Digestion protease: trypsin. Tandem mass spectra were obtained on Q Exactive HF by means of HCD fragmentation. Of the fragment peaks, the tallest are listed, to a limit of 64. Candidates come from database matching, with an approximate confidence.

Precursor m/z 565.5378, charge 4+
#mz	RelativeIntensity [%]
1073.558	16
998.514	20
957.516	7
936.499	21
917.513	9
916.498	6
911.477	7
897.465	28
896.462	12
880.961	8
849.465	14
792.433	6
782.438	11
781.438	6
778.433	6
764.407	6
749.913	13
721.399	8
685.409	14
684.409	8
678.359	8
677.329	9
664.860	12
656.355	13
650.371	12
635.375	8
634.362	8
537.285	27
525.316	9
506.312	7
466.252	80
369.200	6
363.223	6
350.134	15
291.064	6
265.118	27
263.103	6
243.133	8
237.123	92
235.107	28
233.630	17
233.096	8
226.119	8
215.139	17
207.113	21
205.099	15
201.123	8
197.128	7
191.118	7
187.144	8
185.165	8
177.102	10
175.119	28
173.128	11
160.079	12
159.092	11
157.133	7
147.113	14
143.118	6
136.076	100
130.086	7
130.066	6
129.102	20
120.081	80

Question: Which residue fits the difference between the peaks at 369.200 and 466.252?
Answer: It works out to 97.052, which fits proline (P) (residue mass 97.053).

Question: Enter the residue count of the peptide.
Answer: Number of residues: 21.

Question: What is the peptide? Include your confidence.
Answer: TYYADFGLAAIHSAQLAPGHR
Assignment confidence: 99%

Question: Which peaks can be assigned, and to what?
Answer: 120.08: immonium F, 136.08: immonium Y, 175.12: y1+, 207.11: YA-CO internal, 226.12: APG internal, 233.63: y4++, 235.11: YA internal, 237.12: a2+, 263.10: DF internal, 265.12: b2+, 350.13: YAD internal, 369.20: y3+, 466.25: y4+, 537.29: y5+, 650.37: y6+, 656.36: y13-NH3++, 664.86: y13++, 721.40: y14++, 749.91: y15++, 778.43: y7+, 849.47: y8+, 880.96: y17++, 936.50: y9+, 1073.56: y10+